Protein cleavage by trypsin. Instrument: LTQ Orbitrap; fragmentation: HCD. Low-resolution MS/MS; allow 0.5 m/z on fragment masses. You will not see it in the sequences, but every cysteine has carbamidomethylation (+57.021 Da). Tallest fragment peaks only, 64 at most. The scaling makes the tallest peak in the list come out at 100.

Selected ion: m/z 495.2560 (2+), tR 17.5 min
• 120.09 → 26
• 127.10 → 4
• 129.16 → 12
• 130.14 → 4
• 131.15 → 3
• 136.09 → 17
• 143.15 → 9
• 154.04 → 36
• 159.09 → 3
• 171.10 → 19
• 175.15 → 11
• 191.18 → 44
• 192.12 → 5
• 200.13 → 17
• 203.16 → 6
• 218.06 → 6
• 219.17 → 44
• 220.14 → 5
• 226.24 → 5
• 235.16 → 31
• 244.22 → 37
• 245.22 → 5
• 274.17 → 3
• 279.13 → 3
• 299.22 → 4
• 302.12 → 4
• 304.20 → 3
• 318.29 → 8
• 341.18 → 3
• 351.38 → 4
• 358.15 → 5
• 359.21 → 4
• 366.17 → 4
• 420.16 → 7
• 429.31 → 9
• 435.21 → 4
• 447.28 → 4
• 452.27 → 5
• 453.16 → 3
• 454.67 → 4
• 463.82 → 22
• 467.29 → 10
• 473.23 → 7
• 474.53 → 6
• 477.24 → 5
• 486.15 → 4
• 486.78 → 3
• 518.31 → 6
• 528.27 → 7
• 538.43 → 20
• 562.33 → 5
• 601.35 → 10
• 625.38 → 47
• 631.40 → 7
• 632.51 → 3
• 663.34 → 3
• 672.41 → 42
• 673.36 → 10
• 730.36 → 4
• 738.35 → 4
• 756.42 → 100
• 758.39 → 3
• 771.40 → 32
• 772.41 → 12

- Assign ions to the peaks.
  [(244.22, "y2"), (359.21, "y3"), (473.23, "y4"), (601.35, "y5"), (672.41, "y6"), (771.40, "y7"), (219.17, "b2"), (318.29, "b3"), (631.40, "b6"), (129.16, "y1-H2O"), (226.24, "y2-H2O"), (341.18, "y3-H2O"), (191.18, "a2"), (120.09, "imm. F"), (632.51, "b6 M+1"), (673.36, "y6 M+1"), (772.41, "y7 M+1")]

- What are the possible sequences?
  AFVAQNDPK (0.99)

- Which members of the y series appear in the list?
  y2, y3, y4, y5, y6 and y7.

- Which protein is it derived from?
  RIKEN cDNA B230307C23 gene (B230307C23Rik, A0AA74KUP2), residues 192 to 200.

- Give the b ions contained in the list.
  b2, b3 and b6.